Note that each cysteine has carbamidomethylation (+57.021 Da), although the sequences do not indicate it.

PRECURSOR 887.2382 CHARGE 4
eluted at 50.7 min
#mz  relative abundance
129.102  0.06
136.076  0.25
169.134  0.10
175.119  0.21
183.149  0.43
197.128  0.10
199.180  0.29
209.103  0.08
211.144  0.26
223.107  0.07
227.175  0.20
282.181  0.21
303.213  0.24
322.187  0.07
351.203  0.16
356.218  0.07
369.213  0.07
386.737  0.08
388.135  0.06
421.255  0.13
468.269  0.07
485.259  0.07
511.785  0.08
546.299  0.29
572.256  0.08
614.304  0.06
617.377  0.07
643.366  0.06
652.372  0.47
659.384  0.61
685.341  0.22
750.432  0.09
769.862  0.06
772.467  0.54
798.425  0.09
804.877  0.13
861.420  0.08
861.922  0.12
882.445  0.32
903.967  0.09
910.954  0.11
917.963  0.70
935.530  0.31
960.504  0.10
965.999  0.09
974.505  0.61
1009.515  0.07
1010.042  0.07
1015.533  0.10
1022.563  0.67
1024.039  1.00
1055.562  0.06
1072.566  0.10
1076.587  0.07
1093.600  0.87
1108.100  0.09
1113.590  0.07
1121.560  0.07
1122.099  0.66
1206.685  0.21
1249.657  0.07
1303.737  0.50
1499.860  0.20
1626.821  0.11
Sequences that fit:
1. LIEEEALKENTQEVHAIVPVPIASYLLNEKR (prob. 0.99)
Molecular formula: C159H261N41O50 | Mass error: +2.7 ppm | Explained intensity: 89% | Backbone bonds with an ion: 23 of 30 | Protein's organism: Escherichia coli | Stretches of unproven order: K8-E9, N10-V14, N28-E29
Explained peaks: y1+ = 175.119; y2+ = 303.213; y4+ = 546.299; y5+ = 659.384; y6+ = 772.467; y6++ = 386.737; y7+ = 935.530; y7++ = 468.269; y8+ = 1022.563; y8++ = 511.785; y9+ = 1093.600; y10+ = 1206.685; y11+ = 1303.737; y11++ = 652.372; y13+ = 1499.860; y13++ = 750.432; b2+ = 227.175; b3+ = 356.218; b4+ = 485.259; b5+ = 614.304; b6+ = 685.341; b7+ = 798.425; b9+ = 1055.562; b14+ = 1626.821; b15++ = 882.445; b16++ = 917.963; b17++ = 974.505; b18++ = 1024.039; b19++ = 1072.566; b20++ = 1122.099; y11-H2O++ = 643.366; b17-NH3++ = 965.999; b18-NH3++ = 1015.533; b20-NH3++ = 1113.590; a2+ = 199.180; internal VP-CO = 169.134; internal PI-CO = 183.149; internal VP = 197.128; internal HA = 209.103; internal PI = 211.144; internal PIA = 282.181; internal HAI = 322.187; internal PIAS = 369.213; internal EEE = 388.135; internal VHAI = 421.255; imm(Y) = 136.076

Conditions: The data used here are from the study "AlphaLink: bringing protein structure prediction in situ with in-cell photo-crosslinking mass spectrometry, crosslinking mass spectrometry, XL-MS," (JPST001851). The sample was sourced from Escherichia coli. Proteins were subjected to digestion with trypsin. The mass spectrometer used for acquisition was Orbitrap Fusion Lumos.